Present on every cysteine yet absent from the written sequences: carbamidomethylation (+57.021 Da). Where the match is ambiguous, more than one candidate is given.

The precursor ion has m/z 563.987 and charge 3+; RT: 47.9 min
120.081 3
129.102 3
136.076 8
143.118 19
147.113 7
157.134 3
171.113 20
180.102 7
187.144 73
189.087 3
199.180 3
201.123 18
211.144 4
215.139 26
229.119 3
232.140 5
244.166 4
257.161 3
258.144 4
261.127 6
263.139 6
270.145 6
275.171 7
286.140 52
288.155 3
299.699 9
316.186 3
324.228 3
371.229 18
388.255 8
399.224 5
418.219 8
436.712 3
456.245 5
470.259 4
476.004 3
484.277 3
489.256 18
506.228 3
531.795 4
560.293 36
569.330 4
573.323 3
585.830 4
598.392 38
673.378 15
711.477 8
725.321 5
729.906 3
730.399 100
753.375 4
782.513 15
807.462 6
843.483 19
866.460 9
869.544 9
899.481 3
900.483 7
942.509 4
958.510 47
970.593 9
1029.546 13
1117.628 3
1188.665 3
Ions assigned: {"y1 +K": 147.113, "y2 +Q": 275.171, "y3 +I": 388.255, "y5 +PI": 598.392, "y5²⁺": 299.699, "y6 +L": 711.477, "y7 +A": 782.513, "y8 +S": 869.544, "y9 +T": 970.593, "y10 +M[+15.9949]": 1117.628, "y11 +A": 1188.665, "b2 +TI": 215.139, "b3 +T": 316.186, "b6 +SVA": 573.323, "y1-H2O": 129.102, "y2-H2O": 257.161, "y2-NH3": 258.144, "y3-NH3": 371.229, "y11-H2O²⁺": 585.830, "b5-H2O": 484.277, "a2": 187.144, "int. TSV-H2O": 270.145, "int. TSV": 288.155, "int. LPI": 324.228}
Leading candidate: TITSVAM[+15.9949]TSALPIIQK
Conf.: high
Close rivals: none close
Monoisotopic mass: 1688.9383 Da
Bonds covered: 12 of 15
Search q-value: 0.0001
Observed mass: 1688.939 Da
Residues whose order the peaks leave open: T1-I2, S4-V5, P12-I13
Another precursor seems to contribute: VADIGLAAWGR, 2+, precursor 564.81. Ions: b2 171.113, y2 232.140, b3 286.140, b4 399.224, y3 418.219, b5 456.245, y4 489.256, y5 560.293, b6 569.330, y6 673.378, y7 730.399, y8 843.483, y9 958.510, y10 1029.546

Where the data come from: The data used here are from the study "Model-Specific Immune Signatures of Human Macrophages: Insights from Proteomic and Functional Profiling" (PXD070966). The material is from Homo sapiens. Experimental condition: material: PBMC-derived macrophages; treatment: IFN-gamma; dose: 10 ng/mL; time: 48 h; medium: RPMI-1640 with 5% human serum and M-CSF. The digest was prepared with trypsin. Tandem mass spectra were obtained on Orbitrap Exploris 480 by means of HCD fragmentation.